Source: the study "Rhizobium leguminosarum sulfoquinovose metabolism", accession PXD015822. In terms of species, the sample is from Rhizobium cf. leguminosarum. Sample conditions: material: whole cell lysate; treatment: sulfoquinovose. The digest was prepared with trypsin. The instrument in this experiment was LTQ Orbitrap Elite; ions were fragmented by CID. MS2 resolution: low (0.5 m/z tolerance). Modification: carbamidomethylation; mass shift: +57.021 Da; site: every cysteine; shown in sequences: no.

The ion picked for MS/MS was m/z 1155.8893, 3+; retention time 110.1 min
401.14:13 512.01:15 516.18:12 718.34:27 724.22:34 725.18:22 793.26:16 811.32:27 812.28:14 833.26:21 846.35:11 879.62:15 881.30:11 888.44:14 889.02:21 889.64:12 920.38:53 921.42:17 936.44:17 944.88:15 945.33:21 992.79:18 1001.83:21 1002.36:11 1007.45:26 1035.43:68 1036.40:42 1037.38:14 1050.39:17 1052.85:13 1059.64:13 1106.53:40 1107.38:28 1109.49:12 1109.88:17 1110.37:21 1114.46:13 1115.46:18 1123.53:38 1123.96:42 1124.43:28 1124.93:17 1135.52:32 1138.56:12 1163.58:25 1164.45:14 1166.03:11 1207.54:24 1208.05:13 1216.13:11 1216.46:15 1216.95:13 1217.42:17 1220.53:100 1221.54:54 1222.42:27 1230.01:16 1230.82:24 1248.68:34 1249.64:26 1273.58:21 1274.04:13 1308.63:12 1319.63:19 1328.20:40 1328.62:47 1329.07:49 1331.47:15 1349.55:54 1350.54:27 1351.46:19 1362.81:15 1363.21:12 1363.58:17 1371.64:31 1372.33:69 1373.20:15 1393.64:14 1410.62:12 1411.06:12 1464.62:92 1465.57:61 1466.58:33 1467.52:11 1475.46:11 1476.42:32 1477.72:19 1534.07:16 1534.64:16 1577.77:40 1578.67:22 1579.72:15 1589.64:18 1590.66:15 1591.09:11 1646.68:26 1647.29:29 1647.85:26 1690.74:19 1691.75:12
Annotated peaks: y3 (401.14), y4 (516.18), y6 (718.34), b6 (724.22), b7 (811.32), b7 M+1 (812.28), y7 (833.26), y16^2 (846.35), b17^2 (888.44), y8 (920.38), y8 M+1 (921.42), b18^2 (944.88), b19^2 (1001.83), b9 (1007.45), y9 (1035.43), y9 M+1 (1036.40), y10 (1106.53), y10 M+1 (1107.38), y21^2 (1109.49), b21^2 (1123.96), b11 (1135.52), y11 (1163.58), y11 M+1 (1164.45), y22^2 (1166.03), b24^2 (1216.13), y12 (1220.53), y12 M+1 (1221.54), y24^2 (1230.01), b12 (1248.68), b12 M+1 (1249.64), b25^2 (1273.58), y26^2 (1328.62), y13 (1349.55), y13 M+1 (1350.54), y27^2 (1371.64), b28^2 (1410.62), y14 (1464.62), y14 M+1 (1465.57), y29^2 (1477.72), y15 (1577.77), y15 M+1 (1578.67), b31^2 (1589.64), b16 or b32^2 (1646.68), y16 (1690.74), y16 M+1 (1691.75)
Rank 1: VCHDVISPVGAINNGLELLDEGGADSDAMDLIR (98%)
Modified residues: only the fixed ones
Calculated monoisotopic mass: 3464.6552 Da
Precursor mass error: -2.6 ppm
Cleavages seen: 21 of 32
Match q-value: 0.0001
Neutral mass: 3464.646 Da